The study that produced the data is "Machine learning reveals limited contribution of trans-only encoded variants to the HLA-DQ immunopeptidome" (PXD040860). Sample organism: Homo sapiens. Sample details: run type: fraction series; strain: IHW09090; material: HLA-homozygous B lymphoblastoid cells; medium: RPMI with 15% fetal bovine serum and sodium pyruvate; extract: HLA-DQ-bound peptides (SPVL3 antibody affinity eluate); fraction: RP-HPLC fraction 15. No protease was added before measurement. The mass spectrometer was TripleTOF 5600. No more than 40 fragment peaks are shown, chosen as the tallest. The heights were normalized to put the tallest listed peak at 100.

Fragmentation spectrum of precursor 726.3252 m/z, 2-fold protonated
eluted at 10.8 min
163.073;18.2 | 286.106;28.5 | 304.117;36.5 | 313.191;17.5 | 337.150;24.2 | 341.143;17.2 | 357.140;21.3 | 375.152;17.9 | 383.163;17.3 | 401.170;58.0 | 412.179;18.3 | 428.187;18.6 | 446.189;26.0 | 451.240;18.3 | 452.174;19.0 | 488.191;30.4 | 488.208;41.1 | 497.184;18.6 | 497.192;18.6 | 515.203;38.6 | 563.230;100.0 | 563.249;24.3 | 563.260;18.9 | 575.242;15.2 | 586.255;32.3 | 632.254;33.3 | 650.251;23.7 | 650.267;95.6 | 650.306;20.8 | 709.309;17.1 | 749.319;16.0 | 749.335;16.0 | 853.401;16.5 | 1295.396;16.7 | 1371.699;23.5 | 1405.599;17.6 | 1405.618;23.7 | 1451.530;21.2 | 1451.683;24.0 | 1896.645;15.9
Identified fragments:
| m/z | ion |
|---|---|
| 163.073 | y_2 |
| 563.230 | y_6 |
| 650.267 | y_7 |
| 749.335 | y_8 |
| 304.117 | b_3 |
| 375.152 | b_4 |
| 446.189 | b_5 |
| 632.254 | y_7-H2O |
| 286.106 | b_3-H2O |
| 357.140 | b_4-H2O |
| 428.187 | b_5-H2O |
| 515.203 | b_6-H2O |
| 586.255 | b_7-H2O |
| 401.170 | int PSTD |
| 488.208 | int PSTDS |
Candidates, best first:
- SSEAASAVVSPSTDSG (90%)
Modifications: none | Molecular formula: C57H94N16O28 | Calculated monoisotopic mass: 1450.6423 Da | Backbone bonds with an ion: 7 of 15 | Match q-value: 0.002 | Protein: Golgi-specific brefeldin A-resistance guanine nucleotide exchange factor 1 (GBF1, Q92538) | Position in protein: 278-293 | Order not shown by the fragments: S1-E3, S6-V8, P11-D14, S15-G16